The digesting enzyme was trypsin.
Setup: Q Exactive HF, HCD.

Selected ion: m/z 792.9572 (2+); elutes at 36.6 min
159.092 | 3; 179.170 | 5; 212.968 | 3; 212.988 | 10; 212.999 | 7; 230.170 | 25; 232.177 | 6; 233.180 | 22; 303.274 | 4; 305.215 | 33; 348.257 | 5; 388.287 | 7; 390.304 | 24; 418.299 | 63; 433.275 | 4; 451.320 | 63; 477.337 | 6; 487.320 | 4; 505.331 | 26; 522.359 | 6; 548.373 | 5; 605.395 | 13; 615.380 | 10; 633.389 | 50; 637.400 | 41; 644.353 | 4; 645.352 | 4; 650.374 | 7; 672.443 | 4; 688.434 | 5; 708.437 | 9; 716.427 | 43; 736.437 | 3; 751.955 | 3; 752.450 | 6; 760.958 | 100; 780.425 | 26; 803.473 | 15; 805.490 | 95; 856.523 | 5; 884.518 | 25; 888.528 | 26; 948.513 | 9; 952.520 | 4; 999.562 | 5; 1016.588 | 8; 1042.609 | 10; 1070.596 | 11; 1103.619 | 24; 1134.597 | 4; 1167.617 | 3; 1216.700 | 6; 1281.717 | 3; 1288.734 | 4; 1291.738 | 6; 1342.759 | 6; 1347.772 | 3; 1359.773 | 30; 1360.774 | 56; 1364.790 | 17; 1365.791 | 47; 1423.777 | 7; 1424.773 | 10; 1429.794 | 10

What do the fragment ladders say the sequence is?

The precursor appears at m/z 792.9572 with charge 2+; its neutral mass is 1583.900 Da.

Stepping through the y ions from the C-terminus, beginning from water plus a proton (19.018):
y1 451.320: +432.302 = K(+304.21)
y2 637.400: +186.080 = W
y3 708.437: +71.037 = A
y4 805.490: +97.053 = P
y5 952.520: +147.030 = M(+15.99)
y7 1167.617: +215.097 = possibly N + T, or Q + S
Spacing between the final y ion and MH+: 417.29 = L/I with the terminal +304.21

b ions read from the N-terminal end; the starting point is a proton (1.007):
b1 418.299: +417.292 = L/I with the terminal +304.21
b2 505.331: +87.032 = S
b3 633.389: +128.058 = Q
b4 780.425: +147.036 = M(+15.99)
b6 948.513: +168.088 = possibly A + P
b7 1134.597: +186.084 = W
Difference between MH+ less water and the last b ion: 432.30 = K(+304.21)

Match = (tmtpro)-LSQM(ox)PAWK(tmtpro), mass (calc.) = 1583.899 Da. Caveat: nothing in these steps tells L from I.

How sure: firm
Fragment ions: 451.320 y1, 637.400 y2, 708.437 y3, 805.490 y4, 952.520 y5, 1167.617 y7, 418.299 b1, 505.331 b2, 633.389 b3, 780.425 b4, 948.513 b6, 1134.597 b7, 888.528 y5-CH4SO, 1016.588 y6-CH4SO, 1103.619 y7-CH4SO, 487.320 b2-H2O, 615.380 b3-H2O, 716.427 b4-CH4SO, 884.518 b6-CH4SO, 1070.596 b7-CH4SO, 390.304 a1, 477.337 a2, 605.395 a3, 760.958 prec-CH4SO++, 159.092 imm(W), 305.215 tag ion